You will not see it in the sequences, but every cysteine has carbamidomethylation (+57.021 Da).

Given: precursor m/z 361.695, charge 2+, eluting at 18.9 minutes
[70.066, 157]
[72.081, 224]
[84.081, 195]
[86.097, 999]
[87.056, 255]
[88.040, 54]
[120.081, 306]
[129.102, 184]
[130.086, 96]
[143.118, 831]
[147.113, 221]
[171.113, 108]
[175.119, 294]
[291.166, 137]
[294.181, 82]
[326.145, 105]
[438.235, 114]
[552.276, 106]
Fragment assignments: 147.113 is y1 +K | 291.166 is y3 +GS | 438.235 is y4 +F | 552.276 is y5 +N | 171.113 is b2 +GL | 129.102 is y1-H2O | 130.086 is y1-NH3 | 143.118 is a2 | 84.081 is immonium K-NH3 | 86.097 is immonium L/I | 87.056 is immonium N | 120.081 is immonium F
Candidate peptides:
  GLNFGSK 99%
Mods: none; Molecular formula: C32H51N9O10; Backbone bonds with an ion: 4 of 6; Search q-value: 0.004; Observed mass: 721.375 Da; Specificity: one end was not made by the enzyme

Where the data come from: The sample comes from Homo sapiens. Enzyme: trypsin. Mass spectrometer used: Q Exactive.